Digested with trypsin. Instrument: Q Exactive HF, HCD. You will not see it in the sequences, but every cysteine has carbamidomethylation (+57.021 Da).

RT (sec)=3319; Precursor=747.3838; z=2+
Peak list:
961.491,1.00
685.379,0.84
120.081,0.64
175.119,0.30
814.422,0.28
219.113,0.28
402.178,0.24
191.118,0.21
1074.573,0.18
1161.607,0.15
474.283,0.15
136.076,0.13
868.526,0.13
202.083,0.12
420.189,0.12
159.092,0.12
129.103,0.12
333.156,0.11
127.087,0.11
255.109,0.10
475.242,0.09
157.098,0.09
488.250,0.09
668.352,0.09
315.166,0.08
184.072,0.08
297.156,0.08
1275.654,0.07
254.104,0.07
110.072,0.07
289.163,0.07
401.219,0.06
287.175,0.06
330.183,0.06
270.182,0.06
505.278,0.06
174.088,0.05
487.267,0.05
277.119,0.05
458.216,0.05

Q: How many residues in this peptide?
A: Residues: 12.

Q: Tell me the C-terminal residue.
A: Arginine, i.e. R.

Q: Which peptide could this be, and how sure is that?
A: FANSIFEPIWNR
Confidence: firm, 99%

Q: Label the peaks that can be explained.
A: immonium F = 120.081; immonium W = 159.092; int(NS-CO) = 174.088; y1 = 175.119; int(NS-H2O) = 184.072; a2 = 191.118; int(NS) = 202.083; b2 = 219.113; int(FE) = 277.119; y2 = 289.163; int(NSI-H2O) = 297.156; int(NSI) = 315.166; b3 = 333.156; b4-H2O = 402.178; b4 = 420.189; y3-NH3 = 458.216; y3 = 475.242; y5-NH3 = 668.352; y5 = 685.379; y6 = 814.422; y7 = 961.491; y8 = 1074.573; y9 = 1161.607; y10 = 1275.654